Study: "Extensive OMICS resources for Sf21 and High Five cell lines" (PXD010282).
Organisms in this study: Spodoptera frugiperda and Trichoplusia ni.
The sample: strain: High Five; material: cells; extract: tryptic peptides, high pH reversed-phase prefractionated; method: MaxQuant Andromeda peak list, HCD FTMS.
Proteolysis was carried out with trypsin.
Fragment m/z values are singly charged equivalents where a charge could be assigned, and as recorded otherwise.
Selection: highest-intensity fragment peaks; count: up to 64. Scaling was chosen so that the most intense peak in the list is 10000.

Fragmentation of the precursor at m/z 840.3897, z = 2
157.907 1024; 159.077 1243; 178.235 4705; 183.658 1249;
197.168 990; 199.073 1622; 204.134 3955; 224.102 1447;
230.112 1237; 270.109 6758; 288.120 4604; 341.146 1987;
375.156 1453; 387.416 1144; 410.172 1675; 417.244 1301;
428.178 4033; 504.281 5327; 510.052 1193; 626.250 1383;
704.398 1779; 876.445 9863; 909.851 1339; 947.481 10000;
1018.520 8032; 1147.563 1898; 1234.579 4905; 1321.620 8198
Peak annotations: 204.134 is y2 | 417.244 is y4 | 504.281 is y5 | 704.398 is y7 | 876.445 is y9 | 947.481 is y10 | 1018.520 is y11 | 1147.563 is y12 | 1234.579 is y13 | 1321.620 is y14 | 288.120 is b3 | 199.073 is b2-H2O | 270.109 is b3-H2O | 341.146 is b4-H2O | 428.178 is b5-H2O | 159.077 is internal SA
Best match: ESAASSEAAGDSLSNVGK
Chance of being right: 0.99
Mods: none
Explained intensity: 80%
Source protein: Polymerase delta-interacting protein 2 isoform X1 (LOC113503042, A0A7E5WJX5)
Position in protein: 84-101
Organism: Trichoplusia ni